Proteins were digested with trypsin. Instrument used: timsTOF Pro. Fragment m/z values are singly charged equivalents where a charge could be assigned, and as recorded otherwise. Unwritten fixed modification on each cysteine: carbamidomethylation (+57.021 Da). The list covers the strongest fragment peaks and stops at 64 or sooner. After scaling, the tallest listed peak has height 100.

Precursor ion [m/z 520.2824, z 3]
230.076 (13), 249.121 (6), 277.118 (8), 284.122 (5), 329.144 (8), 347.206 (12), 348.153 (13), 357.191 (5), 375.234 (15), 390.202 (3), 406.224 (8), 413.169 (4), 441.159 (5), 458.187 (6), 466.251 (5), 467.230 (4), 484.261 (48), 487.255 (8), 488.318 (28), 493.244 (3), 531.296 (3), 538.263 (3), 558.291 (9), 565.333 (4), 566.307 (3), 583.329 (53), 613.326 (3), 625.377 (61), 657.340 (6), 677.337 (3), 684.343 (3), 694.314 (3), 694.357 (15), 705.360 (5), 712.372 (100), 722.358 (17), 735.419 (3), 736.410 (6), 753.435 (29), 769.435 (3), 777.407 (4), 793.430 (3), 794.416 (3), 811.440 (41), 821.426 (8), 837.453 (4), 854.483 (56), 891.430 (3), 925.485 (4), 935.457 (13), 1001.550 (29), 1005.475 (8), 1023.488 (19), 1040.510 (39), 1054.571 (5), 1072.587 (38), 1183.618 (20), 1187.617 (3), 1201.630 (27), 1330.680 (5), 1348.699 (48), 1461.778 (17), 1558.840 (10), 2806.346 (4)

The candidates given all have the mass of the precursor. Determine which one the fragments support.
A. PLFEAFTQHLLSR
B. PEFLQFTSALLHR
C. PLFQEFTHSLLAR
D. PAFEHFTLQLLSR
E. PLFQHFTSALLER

Selected: A, PLFEAFTQHLLSR.

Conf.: confident, 99%
Peak identities: 249.121 = int. FT; 277.118 = int. FE; 348.153 = int. FEA; 375.234 = y3; 390.202 = int. LFE; 487.255 = b4; 488.318 = y4; 558.291 = b5; 625.377 = y5; 705.360 = b6; 735.419 = y6-H2O; 736.410 = y6-NH3; 753.435 = y6; 837.453 = y7-NH3; 854.483 = y7; 1001.550 = y8; 1054.571 = y9-H2O; 1072.587 = y9; 1183.618 = y10-H2O; 1201.630 = y10; 1330.680 = y11-H2O; 1348.699 = y11; 1461.778 = y12; 1558.840 = precursor